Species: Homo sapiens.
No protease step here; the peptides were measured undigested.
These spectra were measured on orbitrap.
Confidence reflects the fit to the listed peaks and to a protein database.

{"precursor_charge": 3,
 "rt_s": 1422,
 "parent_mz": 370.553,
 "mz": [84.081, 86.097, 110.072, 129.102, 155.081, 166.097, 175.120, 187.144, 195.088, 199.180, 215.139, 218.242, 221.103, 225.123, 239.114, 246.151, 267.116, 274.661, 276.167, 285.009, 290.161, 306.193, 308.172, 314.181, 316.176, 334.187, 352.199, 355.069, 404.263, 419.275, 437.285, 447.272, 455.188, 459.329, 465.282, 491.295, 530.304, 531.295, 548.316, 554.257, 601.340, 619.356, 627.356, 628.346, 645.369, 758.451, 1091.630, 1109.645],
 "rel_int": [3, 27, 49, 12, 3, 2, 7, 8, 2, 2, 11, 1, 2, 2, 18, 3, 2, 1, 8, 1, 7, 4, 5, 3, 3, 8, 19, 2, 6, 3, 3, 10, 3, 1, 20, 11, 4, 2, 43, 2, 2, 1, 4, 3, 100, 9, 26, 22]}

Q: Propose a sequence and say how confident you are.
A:
* HTILPGSKTR (99%)

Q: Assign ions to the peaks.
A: {"84.081": "K-NH3 immonium", "86.097": "L/I immonium", "110.072": "H immonium", "155.081": "internal PG", "175.120": "y_1", "187.144": "internal TI-CO", "215.139": "internal TI", "221.103": "b_2-H2O", "239.114": "b_2", "246.151": "y_4 2+", "274.661": "y_5 2+", "276.167": "y_2", "314.181": "y_6-H2O 2+", "334.187": "b_3-H2O", "352.199": "b_3", "404.263": "y_3", "437.285": "a_4", "447.272": "b_4-H2O", "465.282": "b_4", "491.295": "y_4", "530.304": "y_5-H2O", "531.295": "y_5-NH3", "548.316": "y_5", "601.340": "b_6-H2O", "619.356": "b_6", "627.356": "y_6-H2O", "628.346": "y_6-NH3", "645.369": "y_6", "758.451": "y_7", "1109.645": "prec"}

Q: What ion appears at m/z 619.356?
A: The ion at m/z 619.356 is b_6, corresponding to the first 6 residues (HTILPG), charge 1+.

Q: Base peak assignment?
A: The peak at m/z 645.369 comes from y_6, that is, the last 6 residues (PGSKTR), charge 1+.

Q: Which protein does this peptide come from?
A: Ankyrin repeat domain-containing protein 11 (ANKRD11, Q6UB99), residues 431 to 440.